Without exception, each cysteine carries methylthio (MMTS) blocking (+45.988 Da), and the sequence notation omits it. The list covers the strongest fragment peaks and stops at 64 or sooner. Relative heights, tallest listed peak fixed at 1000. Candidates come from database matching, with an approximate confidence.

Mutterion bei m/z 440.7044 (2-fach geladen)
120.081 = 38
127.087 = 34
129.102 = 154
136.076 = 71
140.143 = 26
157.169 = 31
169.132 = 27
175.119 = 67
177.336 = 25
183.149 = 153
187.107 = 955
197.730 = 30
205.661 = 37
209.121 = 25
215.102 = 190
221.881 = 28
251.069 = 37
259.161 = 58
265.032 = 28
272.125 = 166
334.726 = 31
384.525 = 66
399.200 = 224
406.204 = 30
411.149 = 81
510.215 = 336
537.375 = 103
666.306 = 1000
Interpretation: DVGVVCSR - 0.95
Molecular formula: C34H61N11O12S2
Calculated monoisotopic mass: 879.3943 Da
Matched intensity: 69%
Bond coverage: 5 of 7
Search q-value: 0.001
Protein match: Scavenger receptor cysteine-rich type 1 protein M130 (CD163, Q86VB7)
Protein positions: 572-579
Precursor neutral mass: 879.394 Da
Fragment annotation: 666.306 is y6 | 187.107 is a2 | 510.215 is y4 | 215.102 is b2 | 272.125 is b3 | 411.149 is y3 | 175.119 is y1

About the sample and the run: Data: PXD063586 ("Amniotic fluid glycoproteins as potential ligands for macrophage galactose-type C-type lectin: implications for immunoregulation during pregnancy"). Species of origin: Homo sapiens. Sample details: material: amniotic fluid. The protease here was trypsin. Measurements were performed with Orbitrap Exploris 480 as the instrument.